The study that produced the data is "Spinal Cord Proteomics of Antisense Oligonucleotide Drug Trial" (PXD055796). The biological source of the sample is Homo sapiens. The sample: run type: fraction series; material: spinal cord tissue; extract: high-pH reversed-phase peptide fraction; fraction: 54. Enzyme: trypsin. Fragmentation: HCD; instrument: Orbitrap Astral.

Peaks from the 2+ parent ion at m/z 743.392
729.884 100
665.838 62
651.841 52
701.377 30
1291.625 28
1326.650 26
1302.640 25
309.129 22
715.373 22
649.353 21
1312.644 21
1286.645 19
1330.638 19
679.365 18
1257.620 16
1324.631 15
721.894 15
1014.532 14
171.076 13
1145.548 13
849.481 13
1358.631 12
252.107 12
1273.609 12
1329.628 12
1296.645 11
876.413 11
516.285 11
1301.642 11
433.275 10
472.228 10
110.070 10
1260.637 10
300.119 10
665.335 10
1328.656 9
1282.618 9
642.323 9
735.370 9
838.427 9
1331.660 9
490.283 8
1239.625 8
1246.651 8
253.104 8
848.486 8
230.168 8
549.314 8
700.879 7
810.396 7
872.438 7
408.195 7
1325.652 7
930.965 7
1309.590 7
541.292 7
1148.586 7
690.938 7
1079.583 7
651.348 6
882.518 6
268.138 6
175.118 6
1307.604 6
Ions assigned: y5 848.486, b2 +NH 252.107, b3 +G 309.129, b4 +V 408.195, b7 +VMP 735.370, immonium H 110.070
Best match: NHGVVMPDANK(tmtpro) [55%] / anything else [45%]